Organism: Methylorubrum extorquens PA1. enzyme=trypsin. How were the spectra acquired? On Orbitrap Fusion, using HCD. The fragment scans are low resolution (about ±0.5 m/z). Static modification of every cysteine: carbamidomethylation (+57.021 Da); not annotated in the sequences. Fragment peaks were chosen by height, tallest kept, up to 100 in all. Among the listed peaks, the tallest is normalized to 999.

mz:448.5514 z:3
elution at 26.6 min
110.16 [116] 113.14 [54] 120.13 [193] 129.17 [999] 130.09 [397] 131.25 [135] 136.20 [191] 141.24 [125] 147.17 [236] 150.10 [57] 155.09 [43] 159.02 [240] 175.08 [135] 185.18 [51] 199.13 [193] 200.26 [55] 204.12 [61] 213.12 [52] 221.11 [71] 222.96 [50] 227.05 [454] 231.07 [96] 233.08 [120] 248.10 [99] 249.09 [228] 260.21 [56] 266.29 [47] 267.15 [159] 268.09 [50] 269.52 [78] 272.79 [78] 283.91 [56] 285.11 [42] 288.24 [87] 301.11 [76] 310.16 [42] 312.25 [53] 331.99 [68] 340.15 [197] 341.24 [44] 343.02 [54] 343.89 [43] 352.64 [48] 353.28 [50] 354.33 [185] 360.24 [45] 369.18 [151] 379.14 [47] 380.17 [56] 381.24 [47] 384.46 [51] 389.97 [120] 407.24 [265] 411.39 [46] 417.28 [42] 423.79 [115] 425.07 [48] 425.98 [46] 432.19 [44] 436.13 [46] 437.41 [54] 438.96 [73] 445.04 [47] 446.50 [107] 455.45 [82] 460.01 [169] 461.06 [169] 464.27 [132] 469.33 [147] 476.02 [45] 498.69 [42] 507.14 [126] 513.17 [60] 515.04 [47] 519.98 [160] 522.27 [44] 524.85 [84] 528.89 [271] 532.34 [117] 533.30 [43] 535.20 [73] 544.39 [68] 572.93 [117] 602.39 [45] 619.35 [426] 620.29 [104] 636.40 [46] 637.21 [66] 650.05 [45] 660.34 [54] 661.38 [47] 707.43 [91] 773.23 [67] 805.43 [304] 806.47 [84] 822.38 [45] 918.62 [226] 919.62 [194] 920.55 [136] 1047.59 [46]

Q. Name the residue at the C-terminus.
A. The residue is lysine (K).

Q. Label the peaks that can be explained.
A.
147.17  y1
407.24  y3
544.39  y4
707.43  y5
354.33  y5(2+)
822.38  y6
528.89  y8(2+)
159.02  b2
288.24  b3
425.07  b4
522.27  b5
637.21  b6
469.33  b8(2+)
129.17  y1-H2O
805.43  y6-NH3
619.35  b6-H2O
110.16  Imm-H
120.13  Imm-F
136.20  Imm-Y
620.29  b6-H2O isotope
806.47  y6-NH3 isotope

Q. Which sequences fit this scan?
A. GTEHPDYHFIK, 99%

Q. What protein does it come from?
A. 50S ribosomal protein L31 (rpmE, A0A1S1P7M3), residues 11 to 21.

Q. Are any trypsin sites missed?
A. None.

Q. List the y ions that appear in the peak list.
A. y1, y3, y4, y5, y6 and y8.

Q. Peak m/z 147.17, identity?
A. It is y1 at m/z 147.17: the last residue (K), charge 1+.